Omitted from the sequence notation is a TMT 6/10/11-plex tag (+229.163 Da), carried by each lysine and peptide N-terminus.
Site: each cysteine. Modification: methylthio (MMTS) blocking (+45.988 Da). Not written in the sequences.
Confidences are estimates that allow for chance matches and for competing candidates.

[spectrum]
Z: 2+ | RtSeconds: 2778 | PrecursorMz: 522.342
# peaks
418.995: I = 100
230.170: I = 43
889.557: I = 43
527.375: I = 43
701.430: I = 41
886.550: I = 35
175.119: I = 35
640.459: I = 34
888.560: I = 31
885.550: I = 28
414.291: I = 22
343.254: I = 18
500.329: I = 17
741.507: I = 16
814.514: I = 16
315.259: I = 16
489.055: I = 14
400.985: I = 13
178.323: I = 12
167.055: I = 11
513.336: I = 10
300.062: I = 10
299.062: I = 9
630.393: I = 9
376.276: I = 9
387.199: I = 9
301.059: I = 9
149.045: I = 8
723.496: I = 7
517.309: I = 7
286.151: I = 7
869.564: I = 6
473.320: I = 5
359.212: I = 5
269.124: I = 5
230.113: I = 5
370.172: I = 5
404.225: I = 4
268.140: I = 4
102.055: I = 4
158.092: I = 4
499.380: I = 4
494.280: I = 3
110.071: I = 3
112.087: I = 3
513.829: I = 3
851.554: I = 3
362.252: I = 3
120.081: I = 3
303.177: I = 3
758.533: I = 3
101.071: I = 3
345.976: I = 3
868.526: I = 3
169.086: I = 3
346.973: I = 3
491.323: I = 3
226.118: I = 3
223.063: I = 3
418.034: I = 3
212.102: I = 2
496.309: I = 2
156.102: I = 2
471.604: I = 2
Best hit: IAIITQR, probability 0.99
Mods: only the fixed ones | Calculated mass: 1042.6702 Da | Cleavages seen: 6 of 6 | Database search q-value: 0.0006 | Species: Mus musculus | Observed mass: 1042.669 Da | Residues whose order the peaks leave open: none
Fragment ions:
- 101.071: imm Q
- 112.087: imm R-NH3
- 158.092: y1-NH3
- 175.119: y1
- 230.170: tag ion
- 286.151: y2-NH3
- 303.177: y2
- 315.259: a1
- 343.254: b1
- 387.199: y3-NH3
- 404.225: y3
- 414.291: b2
- 499.380: a3
- 513.336: p-H2O²⁺
- 513.829: p-NH3²⁺
- 517.309: y4
- 527.375: b3
- 630.393: y5
- 640.459: b4
- 701.430: y6
- 723.496: b5-H2O
- 741.507: b5
- 851.554: b6-H2O
- 869.564: b6

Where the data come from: Species: Mus musculus. Sample details: strain: C57BL/6J; material: quadriceps muscle; extract: TiO2 phosphopeptide enrichment (acetyl-lysine flow-through); sex: female; mixed groups: young, aged, aged + Corylin, pooled reference. The protease used was trypsin. MS instrument: Orbitrap Fusion Lumos.